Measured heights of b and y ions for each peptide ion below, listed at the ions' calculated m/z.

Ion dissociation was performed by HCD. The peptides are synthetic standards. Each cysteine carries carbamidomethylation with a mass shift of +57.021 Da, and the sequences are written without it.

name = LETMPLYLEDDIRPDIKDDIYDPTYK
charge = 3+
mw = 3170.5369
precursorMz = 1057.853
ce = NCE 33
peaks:
[147.11,15] "y1"
[243.13,64] "b2"
[310.18,28] "y2"
[312.16,3] "y5++"
[344.18,56] "b3"
[411.22,8] "y3"
[508.28,100] "y4"
[623.30,9] "y5"
[786.37,7] "y6"
[899.45,6] "y7"
[926.48,12] "y15++"
[983.99,7] "y16++"
[1014.48,4] "y8"
[1106.03,5] "y18++"
[1129.50,4] "y9"
[1244.10,11] "y20++"
[1300.64,7] "y21++"
[1349.17,16] "y22++"
[1370.68,6] "y11"
[1582.76,4] "y13"
//

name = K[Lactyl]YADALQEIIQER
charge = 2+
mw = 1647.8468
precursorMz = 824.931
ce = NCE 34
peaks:
[175.12,25] "y1"
[304.16,9] "y2"
[364.19,27] "b2"
[432.22,25] "y3"
[435.22,34] "b3"
[545.30,25] "y4"
[550.25,11] "b4"
[621.29,6] "b5"
[658.39,22] "y5"
[734.37,2] "b6"
[787.43,33] "y6"
[915.49,52] "y7"
[991.47,2] "b8"
[1028.57,43] "y8"
[1099.61,50] "y9"
[1104.56,6] "b9"
[1214.64,52] "y10"
[1285.67,100] "y11"
[1448.74,23] "y12"
//

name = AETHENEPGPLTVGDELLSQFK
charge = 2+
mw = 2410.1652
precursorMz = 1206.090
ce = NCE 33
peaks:
[147.11,10] "y1"
[294.18,19] "y2"
[439.19,29] "b4"
[509.27,47] "y4"
[568.24,30] "b5"
[622.36,14] "y5"
[682.28,28] "b6"
[735.44,10] "y6"
[811.32,100] "b7"
[864.48,20] "y7"
[965.40,9] "b9"
[979.51,18] "y8"
[1036.53,41] "y9"
[1175.53,12] "b11"
[1236.65,10] "y11"
[1446.78,17] "y13"
[1503.81,10] "y14"
[1600.86,79] "y15"
[1843.94,13] "y17"
//

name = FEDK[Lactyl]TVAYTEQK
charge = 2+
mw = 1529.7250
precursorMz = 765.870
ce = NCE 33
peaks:
[147.11,27] "y1"
[275.17,30] "y2"
[277.12,44] "b2"
[392.15,22] "b3"
[404.21,30] "y3"
[505.26,56] "y4"
[564.27,4] "b9++"
[592.26,6] "b4"
[668.33,59] "y5"
[693.31,6] "b5"
[739.36,100] "y6"
[838.43,60] "y7"
[939.48,87] "y8"
[1139.59,20] "y9"
[1254.62,47] "y10"
[1383.66,5] "y11"
//

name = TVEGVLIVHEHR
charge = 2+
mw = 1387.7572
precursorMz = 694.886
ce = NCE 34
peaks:
[175.12,57] "y1"
[201.12,58] "b2"
[312.18,43] "y2"
[330.17,9] "b3"
[387.19,32] "b4"
[395.72,8] "y6++"
[441.22,13] "y3"
[452.26,13] "y7++"
[486.26,11] "b5"
[530.31,7] "y9++"
[578.28,50] "y4"
[594.83,18] "y10++"
[599.34,5] "b6"
[644.36,4] "y11++"
[677.35,91] "y5"
[790.43,72] "y6"
[903.52,100] "y7"
[1002.58,17] "y8"
[1059.61,57] "y9"
[1077.59,3] "b10"
[1188.65,84] "y10"
//